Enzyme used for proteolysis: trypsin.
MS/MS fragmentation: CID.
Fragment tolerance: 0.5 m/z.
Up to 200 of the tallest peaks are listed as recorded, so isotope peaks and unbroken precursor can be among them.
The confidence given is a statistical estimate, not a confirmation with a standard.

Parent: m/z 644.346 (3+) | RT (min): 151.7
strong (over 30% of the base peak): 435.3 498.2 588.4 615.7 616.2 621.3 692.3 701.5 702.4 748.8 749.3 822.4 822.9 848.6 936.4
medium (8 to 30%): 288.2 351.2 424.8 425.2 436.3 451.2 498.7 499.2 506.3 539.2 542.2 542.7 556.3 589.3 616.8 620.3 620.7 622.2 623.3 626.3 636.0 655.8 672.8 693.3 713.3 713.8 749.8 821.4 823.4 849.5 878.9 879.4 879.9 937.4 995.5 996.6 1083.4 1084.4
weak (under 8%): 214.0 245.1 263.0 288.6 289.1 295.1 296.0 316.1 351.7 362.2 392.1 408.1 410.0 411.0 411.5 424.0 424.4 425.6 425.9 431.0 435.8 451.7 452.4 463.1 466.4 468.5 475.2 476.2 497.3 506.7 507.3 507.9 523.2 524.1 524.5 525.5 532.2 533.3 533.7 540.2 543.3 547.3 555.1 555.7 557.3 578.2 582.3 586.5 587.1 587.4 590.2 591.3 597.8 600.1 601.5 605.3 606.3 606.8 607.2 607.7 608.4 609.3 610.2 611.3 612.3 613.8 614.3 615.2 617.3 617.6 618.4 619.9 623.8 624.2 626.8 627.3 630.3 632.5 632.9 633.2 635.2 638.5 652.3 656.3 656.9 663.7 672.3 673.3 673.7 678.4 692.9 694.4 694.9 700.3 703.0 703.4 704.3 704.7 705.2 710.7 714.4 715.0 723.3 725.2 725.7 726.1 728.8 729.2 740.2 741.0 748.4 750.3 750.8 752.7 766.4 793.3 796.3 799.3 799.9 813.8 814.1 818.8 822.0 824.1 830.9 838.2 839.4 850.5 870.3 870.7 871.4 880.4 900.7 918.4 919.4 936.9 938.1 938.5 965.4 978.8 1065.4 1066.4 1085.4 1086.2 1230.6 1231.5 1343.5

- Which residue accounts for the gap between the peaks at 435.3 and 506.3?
  The difference is 71.0, which corresponds to alanine (A), residue mass 71.0.

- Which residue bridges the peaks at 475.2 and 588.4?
  Gap of 113.2 observed, consistent with residue mass 113.1 for leucine or isoleucine (L/I).

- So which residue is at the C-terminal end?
  Arginine (R)

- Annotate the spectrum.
  288.2 (y2); 351.2 (b4++); 362.2 (b1); 424.8 (b5++); 435.3 (y3); 475.2 (b2); 476.2 (b2 iso1); 498.2 (b6++); 506.3 (y4); 542.2 (y9++); 556.3 (b7++); 588.4 (b3); 589.3 (b3 iso1); 615.7 (y10++); 620.3 (b8++); 621.3 (y5); 622.2 (y5 iso1); 655.8 (b9++); 672.8 (y11++); 692.3 (y6); 701.5 (b4); 702.4 (b4 iso1); 713.8 (b10++); 749.3 (b11++); 821.4 (y7); 822.9 (b12++); 848.6 (b5); 849.5 (b5 iso1); 879.4 (b13++); 936.4 (y8); 995.5 (b6); 996.6 (b6 iso1); 1083.4 (y9); 1084.4 (y9 iso1); 1230.6 (y10); 1231.5 (y10 iso1)

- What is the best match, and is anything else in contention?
  (tmtpro)-GLLLFM(ox)DEADAFLR (0.99)

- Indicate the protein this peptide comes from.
  ATPase family AAA domain-containing protein 3B (ATAD3B, Q5T9A4), residues 405 to 418.